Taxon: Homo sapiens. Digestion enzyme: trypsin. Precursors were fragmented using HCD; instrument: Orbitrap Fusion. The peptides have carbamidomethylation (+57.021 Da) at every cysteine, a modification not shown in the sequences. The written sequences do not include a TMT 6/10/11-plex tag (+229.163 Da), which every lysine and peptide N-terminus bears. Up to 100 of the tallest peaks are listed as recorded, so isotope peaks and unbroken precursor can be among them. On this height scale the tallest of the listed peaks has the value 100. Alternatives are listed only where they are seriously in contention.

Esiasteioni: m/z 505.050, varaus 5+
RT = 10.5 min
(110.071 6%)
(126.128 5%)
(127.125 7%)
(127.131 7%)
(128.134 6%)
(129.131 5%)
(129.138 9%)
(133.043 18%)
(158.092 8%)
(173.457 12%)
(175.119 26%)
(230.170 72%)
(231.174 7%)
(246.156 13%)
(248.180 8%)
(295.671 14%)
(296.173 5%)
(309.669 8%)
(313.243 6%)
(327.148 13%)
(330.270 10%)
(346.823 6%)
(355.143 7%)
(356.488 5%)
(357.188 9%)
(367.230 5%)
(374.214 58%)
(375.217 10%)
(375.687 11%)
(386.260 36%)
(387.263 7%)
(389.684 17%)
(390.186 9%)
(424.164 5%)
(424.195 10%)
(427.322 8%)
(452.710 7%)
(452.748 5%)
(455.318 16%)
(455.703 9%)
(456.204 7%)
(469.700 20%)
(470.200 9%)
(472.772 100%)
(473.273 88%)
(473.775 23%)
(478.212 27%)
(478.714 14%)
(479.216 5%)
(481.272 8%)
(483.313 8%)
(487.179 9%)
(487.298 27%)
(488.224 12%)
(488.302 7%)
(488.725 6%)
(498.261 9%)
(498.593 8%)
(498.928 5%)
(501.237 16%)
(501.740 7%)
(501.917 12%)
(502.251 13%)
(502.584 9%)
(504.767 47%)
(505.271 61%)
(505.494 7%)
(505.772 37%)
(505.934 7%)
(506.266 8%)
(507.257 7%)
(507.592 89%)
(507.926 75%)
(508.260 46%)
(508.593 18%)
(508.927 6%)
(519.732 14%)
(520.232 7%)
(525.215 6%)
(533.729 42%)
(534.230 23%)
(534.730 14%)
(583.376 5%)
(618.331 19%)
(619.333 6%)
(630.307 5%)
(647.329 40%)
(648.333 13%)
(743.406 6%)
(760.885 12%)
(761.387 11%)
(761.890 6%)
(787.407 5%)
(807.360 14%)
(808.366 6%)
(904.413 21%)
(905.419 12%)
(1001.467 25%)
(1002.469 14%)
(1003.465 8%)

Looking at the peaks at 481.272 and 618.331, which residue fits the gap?
The gap equals 137.059 and corresponds to histidine (H), which has a residue mass of 137.059.

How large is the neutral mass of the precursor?
Take the m/z, subtract 1.00728, multiply what remains by 5, and you get 2520.214 Da.

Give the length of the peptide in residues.
A total of 16 residues.

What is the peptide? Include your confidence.
HNHCCQPKPPCCIQAR
Reliability: very strong

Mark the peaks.
m/z 507.59: b8^3
m/z 507.93: b8^3 isotope
m/z 230.17: tag ion
m/z 374.21: y3
m/z 508.26: b8^3 2nd isotope
m/z 533.73: b6^2
m/z 647.33: y5
m/z 487.30: y4
m/z 175.12: y1
m/z 1001.47: y8
m/z 534.23: b6^2 isotope
m/z 904.41: y7
m/z 469.70: b5^2
m/z 618.33: b3
m/z 133.04: immonium C(cam)
m/z 508.59: b8^3 3rd isotope
m/z 389.68: b4^2
m/z 501.24: y8^2
m/z 455.32: internal PK
m/z 807.36: y6
m/z 534.73: b6^2 2nd isotope
m/z 1002.47: y8 isotope
m/z 648.33: y5 isotope
m/z 246.16: y2
m/z 760.89: b8^2
m/z 905.42: y7 isotope
m/z 761.39: b8^2 isotope
m/z 375.22: y3 isotope
m/z 129.14: reporter ion
m/z 357.19: y3-NH3
m/z 470.20: b5^2 isotope
m/z 390.19: b4^2 isotope
m/z 309.67: b3^2
m/z 481.27: b2
m/z 1003.47: y8 2nd isotope
m/z 427.32: internal PK-CO
m/z 158.09: y1-NH3
m/z 231.17: tag ion isotope
m/z 127.13: reporter ion
m/z 355.14: internal PPC
m/z 127.13: reporter ion
m/z 501.74: y8^2 isotope
m/z 488.30: y4 isotope
m/z 452.71: y7^2
m/z 808.37: y6 isotope
m/z 128.13: reporter ion
m/z 761.89: b8^2 2nd isotope
m/z 619.33: b3 isotope
m/z 110.07: immonium H
m/z 525.22: b6-NH3^2
m/z 743.41: internal CQPK
m/z 583.38: internal QPK
m/z 126.13: reporter ion
m/z 129.13: reporter ion
m/z 630.31: y5-NH3
m/z 367.23: b1

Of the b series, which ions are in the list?
b1, b2, b3, b4, b5, b6 and b8.

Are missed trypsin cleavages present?
None were missed.